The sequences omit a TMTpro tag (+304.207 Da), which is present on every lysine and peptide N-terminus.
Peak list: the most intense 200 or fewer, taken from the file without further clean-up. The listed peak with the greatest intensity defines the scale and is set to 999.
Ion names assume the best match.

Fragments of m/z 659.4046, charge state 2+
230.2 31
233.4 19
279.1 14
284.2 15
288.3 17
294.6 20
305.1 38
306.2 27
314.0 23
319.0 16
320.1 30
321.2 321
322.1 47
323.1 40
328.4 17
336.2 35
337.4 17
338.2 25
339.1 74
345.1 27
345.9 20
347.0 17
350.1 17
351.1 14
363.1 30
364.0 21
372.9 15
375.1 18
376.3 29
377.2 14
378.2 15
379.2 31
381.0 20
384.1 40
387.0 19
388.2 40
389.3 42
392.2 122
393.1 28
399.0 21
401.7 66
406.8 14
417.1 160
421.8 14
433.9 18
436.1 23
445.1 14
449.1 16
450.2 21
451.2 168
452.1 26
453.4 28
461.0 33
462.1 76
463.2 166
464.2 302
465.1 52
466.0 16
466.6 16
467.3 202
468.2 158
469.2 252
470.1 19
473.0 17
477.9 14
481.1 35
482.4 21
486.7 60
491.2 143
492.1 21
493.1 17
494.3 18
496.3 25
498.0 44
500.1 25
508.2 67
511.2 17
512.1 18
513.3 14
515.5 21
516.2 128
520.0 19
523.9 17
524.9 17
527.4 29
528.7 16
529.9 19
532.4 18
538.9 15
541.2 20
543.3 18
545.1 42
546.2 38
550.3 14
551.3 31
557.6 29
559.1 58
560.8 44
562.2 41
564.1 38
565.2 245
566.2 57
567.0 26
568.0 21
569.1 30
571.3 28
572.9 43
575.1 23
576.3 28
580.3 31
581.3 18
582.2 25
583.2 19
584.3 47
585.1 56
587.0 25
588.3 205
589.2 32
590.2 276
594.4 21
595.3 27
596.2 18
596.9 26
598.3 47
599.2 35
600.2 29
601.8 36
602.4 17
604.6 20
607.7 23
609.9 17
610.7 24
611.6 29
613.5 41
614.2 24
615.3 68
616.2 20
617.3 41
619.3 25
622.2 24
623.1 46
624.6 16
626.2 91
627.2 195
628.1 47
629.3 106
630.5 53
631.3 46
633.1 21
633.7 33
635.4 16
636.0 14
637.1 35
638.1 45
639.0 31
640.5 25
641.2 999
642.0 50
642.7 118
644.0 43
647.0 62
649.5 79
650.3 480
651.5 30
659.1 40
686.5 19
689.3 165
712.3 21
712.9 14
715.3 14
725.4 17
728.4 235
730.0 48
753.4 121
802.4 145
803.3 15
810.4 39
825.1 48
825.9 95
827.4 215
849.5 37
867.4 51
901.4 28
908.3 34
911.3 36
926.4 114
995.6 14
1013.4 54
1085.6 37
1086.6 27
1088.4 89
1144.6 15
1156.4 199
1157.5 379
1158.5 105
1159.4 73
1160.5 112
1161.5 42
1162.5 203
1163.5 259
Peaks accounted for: 650.3 -> p-H2O^2, 464.2 -> y6^2, 590.2 -> b3, 565.2 -> y3, 728.4 -> y4, 827.4 -> y5, 451.2 -> y1, 463.2 -> a2, 491.2 -> b2, 392.2 -> b1, 753.4 -> b4, 926.4 -> y6, 508.2 -> y2, 566.2 -> y3 M+1, 867.4 -> b6, 393.1 -> b1 M+1, 452.1 -> y1 M+1, 492.1 -> b2 M+1
Top hit: SVVYGGK (0.98)
Mods: only the fixed ones
Chemical formula: C48[13C]14H102N10[15N]4O16
Precursor error: -0.2 ppm
Cleavages seen: 6 of 6
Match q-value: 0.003
Protein match: U4/U6 small nuclear ribonucleoprotein Prp31 (PRPF31, Q8WWY3)
Protein positions: 432-438
Species: Homo sapiens
Measured neutral mass: 1316.795 Da
Termini: one end was not made by the enzyme
Order not shown by the fragments: none

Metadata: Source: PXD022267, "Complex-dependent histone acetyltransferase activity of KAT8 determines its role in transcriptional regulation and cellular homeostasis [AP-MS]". The sample derives from Homo sapiens. The sample: strain: THP-1; material: cells, anti-FLAG immunoprecipitate; treatment: anti-FLAG pull-down; mixed bait: parental, FLAG-KANSL2, FLAG-KANSL3, FLAG-KAT8. Cleaved with trypsin. Instrument used: Orbitrap Fusion Lumos. Fragmentation used: CID. Expect fragment mass errors of up to 0.5 m/z.